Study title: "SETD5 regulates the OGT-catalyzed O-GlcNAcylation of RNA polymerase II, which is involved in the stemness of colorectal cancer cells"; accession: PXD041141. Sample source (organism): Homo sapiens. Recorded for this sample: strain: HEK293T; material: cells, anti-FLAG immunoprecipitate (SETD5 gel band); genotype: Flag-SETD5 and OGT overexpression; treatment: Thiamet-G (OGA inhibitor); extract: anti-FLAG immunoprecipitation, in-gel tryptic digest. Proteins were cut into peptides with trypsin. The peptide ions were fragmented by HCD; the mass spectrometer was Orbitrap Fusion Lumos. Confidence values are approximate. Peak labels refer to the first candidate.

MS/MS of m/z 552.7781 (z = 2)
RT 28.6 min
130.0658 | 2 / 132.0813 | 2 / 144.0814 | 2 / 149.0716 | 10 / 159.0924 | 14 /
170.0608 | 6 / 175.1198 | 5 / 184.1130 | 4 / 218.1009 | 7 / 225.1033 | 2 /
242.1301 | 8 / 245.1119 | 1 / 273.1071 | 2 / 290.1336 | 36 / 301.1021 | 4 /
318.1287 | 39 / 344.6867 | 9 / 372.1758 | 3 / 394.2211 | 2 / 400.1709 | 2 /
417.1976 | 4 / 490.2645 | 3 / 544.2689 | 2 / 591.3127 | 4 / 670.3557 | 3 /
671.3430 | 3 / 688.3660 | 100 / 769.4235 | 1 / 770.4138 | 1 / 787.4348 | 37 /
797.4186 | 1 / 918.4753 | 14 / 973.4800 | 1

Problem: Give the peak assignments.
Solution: y_1 +R = 175.1198, y_4 +SVE = 490.2645, y_5 +T = 591.3127, y_6 +P = 688.3660, y_6(2+) = 344.6867, y_7 +V = 787.4348, y_7(2+) = 394.2211, y_8 +M = 918.4753, b_2 +WM = 318.1287, b_3 +V = 417.1976, y_6-H2O = 670.3557, y_6-NH3 = 671.3430, y_7-H2O = 769.4235, y_7-NH3 = 770.4138, a_2 = 290.1336, precursor-NH3(2+) = 544.2689, Imm-W = 159.0924

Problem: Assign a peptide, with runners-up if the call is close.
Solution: WMVPTSVER - secure, 99%